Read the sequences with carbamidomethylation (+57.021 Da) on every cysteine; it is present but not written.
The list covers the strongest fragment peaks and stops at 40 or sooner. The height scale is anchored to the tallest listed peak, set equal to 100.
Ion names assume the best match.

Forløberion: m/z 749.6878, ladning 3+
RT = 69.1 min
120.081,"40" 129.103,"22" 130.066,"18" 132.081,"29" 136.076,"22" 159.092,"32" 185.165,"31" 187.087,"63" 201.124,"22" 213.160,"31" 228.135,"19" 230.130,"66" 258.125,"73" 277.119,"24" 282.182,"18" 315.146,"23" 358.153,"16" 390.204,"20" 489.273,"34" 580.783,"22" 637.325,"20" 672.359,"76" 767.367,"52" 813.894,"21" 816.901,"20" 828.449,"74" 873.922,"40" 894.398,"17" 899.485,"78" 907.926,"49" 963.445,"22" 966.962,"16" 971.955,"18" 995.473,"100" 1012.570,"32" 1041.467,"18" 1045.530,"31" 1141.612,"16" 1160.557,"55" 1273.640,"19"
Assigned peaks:
y1-H2O 129.103
imm W 159.092
a2 230.130
b2 258.125
b3 315.146
GWN internal 358.153
y10++ 580.783
y11++ 637.325
y13++ 767.367
y14++ 816.901
y15++ 873.922
y16++ 966.962
y17++ 995.473
y9 1045.530
y10 1160.557
y11 1273.640
What it could be:
#1 AWGWNVMEIN[+0.9840]GNDVDEIRK - 0.90
Calculated mass: 2246.0426 Da; Mass error: -0.5 ppm; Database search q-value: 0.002; Observed mass: 2246.042 Da; Order not fixed by the main ion series: A1-W2, M7-E8, G11-K19

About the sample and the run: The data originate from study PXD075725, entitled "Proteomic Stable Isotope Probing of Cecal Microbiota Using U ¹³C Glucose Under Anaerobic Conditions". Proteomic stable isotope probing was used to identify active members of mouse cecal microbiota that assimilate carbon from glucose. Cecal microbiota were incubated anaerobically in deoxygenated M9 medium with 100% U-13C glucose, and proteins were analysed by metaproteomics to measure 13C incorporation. The sample: organism: mouse cecal microbiota; treatment: 100% U-13C glucose labelling; medium: deoxygenated M9 medium with 0.3 g/L sodium thioglycolate; setting: anaerobic incubation. Proteolytic enzyme: trypsin. Peptides were fragmented with HCD and the spectra were recorded on Orbitrap Fusion Lumos.